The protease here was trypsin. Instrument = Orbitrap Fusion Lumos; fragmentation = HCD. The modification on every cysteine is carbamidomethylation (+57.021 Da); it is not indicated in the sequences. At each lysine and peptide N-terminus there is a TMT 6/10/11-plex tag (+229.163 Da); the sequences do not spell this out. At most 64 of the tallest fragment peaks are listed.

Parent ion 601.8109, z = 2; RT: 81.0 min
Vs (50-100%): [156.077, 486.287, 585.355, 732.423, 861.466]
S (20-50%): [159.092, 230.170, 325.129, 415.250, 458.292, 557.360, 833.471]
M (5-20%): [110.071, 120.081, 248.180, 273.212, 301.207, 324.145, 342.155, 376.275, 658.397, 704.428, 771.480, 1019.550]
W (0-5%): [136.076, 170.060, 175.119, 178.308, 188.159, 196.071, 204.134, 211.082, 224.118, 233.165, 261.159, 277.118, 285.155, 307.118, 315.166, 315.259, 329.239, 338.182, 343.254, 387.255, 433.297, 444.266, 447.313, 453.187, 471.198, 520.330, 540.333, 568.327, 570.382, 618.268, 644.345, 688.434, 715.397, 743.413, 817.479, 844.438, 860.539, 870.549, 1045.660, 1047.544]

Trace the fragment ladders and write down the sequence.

The 2+ precursor ion, m/z 601.8109, has neutral mass 1201.607 Da.

From a start of water plus a proton (19.018), the y ions read from the C-terminal end:
y1 156.077: +137.059 = H
y2 342.155: +186.078 = W
y3 471.198: +129.043 = E
y4 618.268: +147.070 = F
Taking the last y ion from MH+ leaves 584.35 = a gap that this step does not resolve

We read the b series from the N-terminus, starting from a proton (1.007):
b1 301.207: +300.200 = A with the terminal +229.16
b2 415.250: +114.043 = N
b3 486.287: +71.037 = A
b4 585.355: +99.068 = V
b5 732.423: +147.068 = F
b6 861.466: +129.043 = E
b7 1047.544: +186.078 = W
Subtract the last b ion from the whole peptide (MH+, less water): 137.06 = H

Match: ANAVFEWH, calculated mass 1201.608 Da.

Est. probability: 0.99
What each peak is:
| m/z | ion |
|---|---|
| 585.36 | b(4) |
| 156.08 | y(1) |
| 486.29 | b(3) |
| 861.47 | b(6) |
| 732.42 | b(5) |
| 159.09 | imm(W) |
| 230.17 | tag ion |
| 458.29 | a(3) |
| 415.25 | b(2) |
| 833.47 | a(6) |
| 557.36 | a(4) |
| 342.16 | y(2) |
| 704.43 | a(5) |
| 110.07 | imm(H) |
| 324.15 | y(2)-H2O |
| 301.21 | b(1) |
| 120.08 | imm(F) |
| 1019.55 | a(7) |
| 273.21 | a(1) |
| 453.19 | y(3)-H2O |
| 277.12 | int FE |
| 844.44 | b(6)-NH3 |
| 285.16 | int NAV |
| 387.26 | a(2) |
| 471.20 | y(3) |
| 1047.54 | b(7) |
| 715.40 | b(5)-NH3 |
| 568.33 | b(4)-NH3 |
| 618.27 | y(4) |